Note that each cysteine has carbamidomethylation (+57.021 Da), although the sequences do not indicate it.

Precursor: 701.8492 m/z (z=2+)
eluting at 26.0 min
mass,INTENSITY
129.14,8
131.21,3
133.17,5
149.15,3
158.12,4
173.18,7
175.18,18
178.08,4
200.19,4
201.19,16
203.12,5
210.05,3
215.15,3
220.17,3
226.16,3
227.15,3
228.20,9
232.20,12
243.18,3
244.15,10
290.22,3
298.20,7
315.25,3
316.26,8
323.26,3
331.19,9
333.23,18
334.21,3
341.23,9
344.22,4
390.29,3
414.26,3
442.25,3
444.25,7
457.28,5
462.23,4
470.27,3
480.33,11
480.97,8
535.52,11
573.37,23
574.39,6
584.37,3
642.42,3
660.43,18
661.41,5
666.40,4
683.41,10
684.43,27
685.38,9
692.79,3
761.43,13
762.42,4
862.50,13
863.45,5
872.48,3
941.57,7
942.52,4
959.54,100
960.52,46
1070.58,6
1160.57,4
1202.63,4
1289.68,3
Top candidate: LSDQPTTSPSVDR
Reliability: 99%
Mods: none | Elemental formula: C57H95N17O24 | Precursor error: +7.3 ppm | Matched intensity: 60% | Backbone bonds with an ion: 10 of 12 | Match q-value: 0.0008 | Protein: Uncharacterized protein (Tb07.13M20.300, Q57YB5) | Measured neutral mass: 1401.684 Da | Stretches of unproven order: P9-V11
Matched peaks: 158.12 = y1-NH3, 173.18 = a2, 175.18 = y1, 201.19 = b2, 290.22 = y2, 298.20 = b3-H2O, 316.26 = b3, 444.25 = b4, 480.33 = y9++, 535.52 = y10-H2O++, 573.37 = y5, 574.39 = y5 isotope, 660.43 = y6, 661.41 = y6 isotope, 761.43 = y7, 762.42 = y7 isotope, 862.50 = y8, 863.45 = y8 isotope, 941.57 = y9-H2O, 959.54 = y9, 960.52 = y9 isotope, 1070.58 = y10-NH3, 1202.63 = y11, 1289.68 = y12

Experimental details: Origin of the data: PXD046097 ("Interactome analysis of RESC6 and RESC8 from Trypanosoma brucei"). In terms of species, the sample is from Trypanosoma brucei. Experimental condition: strain: procyclic form 29-13; material: mitochondrial extract; extract: streptavidin pulldown of biotinylated proteins; genotype: RESC6-TurboID, RESC14 RNAi. Peptides were produced with trypsin as the protease. Setup: Orbitrap Fusion Lumos, HCD. Fragments were measured at unit resolution, so match them within 0.5 m/z.